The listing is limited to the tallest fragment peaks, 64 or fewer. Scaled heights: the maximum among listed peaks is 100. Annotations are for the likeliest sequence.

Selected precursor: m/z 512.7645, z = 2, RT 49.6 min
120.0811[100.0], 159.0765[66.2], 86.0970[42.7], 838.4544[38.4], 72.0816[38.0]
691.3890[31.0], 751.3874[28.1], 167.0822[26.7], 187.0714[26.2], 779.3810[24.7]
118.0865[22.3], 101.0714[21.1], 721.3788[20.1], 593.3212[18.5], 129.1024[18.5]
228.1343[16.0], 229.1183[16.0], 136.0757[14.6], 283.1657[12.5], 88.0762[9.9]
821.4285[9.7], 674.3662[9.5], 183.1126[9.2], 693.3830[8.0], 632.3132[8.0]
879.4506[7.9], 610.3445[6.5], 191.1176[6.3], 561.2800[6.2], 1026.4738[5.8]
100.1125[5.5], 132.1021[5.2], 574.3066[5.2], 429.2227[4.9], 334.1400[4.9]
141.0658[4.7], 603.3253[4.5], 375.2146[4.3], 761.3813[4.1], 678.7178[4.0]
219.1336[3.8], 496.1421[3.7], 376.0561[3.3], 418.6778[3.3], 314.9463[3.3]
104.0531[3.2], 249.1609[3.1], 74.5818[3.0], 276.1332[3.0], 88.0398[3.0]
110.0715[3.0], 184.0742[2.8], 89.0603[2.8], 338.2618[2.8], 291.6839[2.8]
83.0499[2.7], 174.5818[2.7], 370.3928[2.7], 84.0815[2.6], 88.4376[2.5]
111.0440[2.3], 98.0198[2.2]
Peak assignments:
immonium F 120.08
a2 159.08
y7 838.45
immonium V 72.08
y6 691.39
a7 751.39
b2 187.07
b7 779.38
y1 118.09
immonium Q 101.07
y2-H2O 228.13
y2-NH3 229.12
y7-NH3 821.43
y6-NH3 674.37
b6 632.31
b5 561.28
b3 334.14
y5-NH3 603.33
internal-FAR 375.21
b7-H2O 761.38
internal-FQ 276.13
a1 88.04
Likeliest peptide: DAFARAFQV [confident]
Molecular formula: C47H69N13O13 | Monoisotopic mass: 1023.5138 Da | Precursor error: +0.7 ppm | Bond coverage: 6 of 8 | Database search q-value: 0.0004 | Protein's organism: Homo sapiens | Order not shown by the fragments: D1-A2, A4-R5

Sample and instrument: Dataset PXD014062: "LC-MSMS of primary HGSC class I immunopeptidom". The sample was obtained from Homo sapiens. Protease digestion: not performed. Acquisition instrument: Q Exactive HF.